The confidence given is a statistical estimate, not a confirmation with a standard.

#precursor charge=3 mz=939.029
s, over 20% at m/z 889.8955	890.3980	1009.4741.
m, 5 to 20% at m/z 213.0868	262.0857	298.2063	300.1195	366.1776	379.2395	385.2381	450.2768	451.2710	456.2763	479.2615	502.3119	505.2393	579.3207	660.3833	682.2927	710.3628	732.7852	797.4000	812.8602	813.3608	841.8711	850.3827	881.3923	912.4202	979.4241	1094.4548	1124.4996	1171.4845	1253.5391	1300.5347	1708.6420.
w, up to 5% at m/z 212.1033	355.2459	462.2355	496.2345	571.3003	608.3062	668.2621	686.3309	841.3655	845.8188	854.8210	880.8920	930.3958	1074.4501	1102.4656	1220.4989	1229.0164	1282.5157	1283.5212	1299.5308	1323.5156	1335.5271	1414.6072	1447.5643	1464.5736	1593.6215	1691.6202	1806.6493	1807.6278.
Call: TC(cam)EER(+6)PAEDGS(ph)DEEDPDSMEAPTR(+6)
Confidence in the match: 99%
Other candidates: none
PTMs: carbamidomethylation on C2, a heavy SILAC label on R5, phosphorylation on S11 and a heavy SILAC label on R24; Elemental formula: C93[13C]12H164N31O53PS2; Monoisotopic mass: 2814.0672 Da; Explained intensity: 48%; Bonds covered: 14 of 23; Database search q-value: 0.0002; From protein: WD repeat-containing protein 55 (WDR55, Q9H6Y2); Location: 4-27; Organism: Homo sapiens; Observed mass: 2814.065 Da; Order not fixed by the main ion series: T1-C2, E3-R5, P6-A7, G10-E13, P22-R24
Interpreted peaks:
* 213.0868 = int(DP)
* 262.0857 = b2
* 300.1195 = int(PDS)
* 379.2395 = y3
* 450.2768 = y4
* 496.2345 = y9-H2O++
* 505.2393 = y9++
* 579.3207 = y5
* 668.2621 = b12-H3PO4++
* 682.2927 = b5
* 710.3628 = y6
* 732.7852 = b13-H3PO4++
* 797.4000 = y7
* 850.3827 = b7
* 854.8210 = b15-H3PO4++
* 912.4202 = y8
* 979.4241 = b8
* 1009.4741 = y9
* 1094.4548 = b9
* 1124.4996 = y10
* 1220.4989 = b11-H3PO4
* 1253.5391 = y11
* 1335.5271 = b12-H3PO4
* 1464.5736 = b13-H3PO4
* 1593.6215 = b14-H3PO4
* 1708.6420 = b15-H3PO4

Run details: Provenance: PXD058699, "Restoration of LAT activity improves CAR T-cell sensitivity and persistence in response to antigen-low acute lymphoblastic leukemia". Species sampled: Homo sapiens. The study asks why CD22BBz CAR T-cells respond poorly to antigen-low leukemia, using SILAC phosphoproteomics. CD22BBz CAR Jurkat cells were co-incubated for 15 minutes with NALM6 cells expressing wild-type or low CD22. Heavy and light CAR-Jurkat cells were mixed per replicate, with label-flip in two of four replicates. Experimental condition: strain: Jurkat (CD22BBz CAR clone) co-incubated with NALM6; material: cells; time: 15 min co-incubation; extract: phosphopeptides (TiO2 and Fe-NTA enrichment); fraction: high pH fraction 6. Protease used: trypsin. Mass spectrometer: Q Exactive HF-X. Fragmentation method: HCD.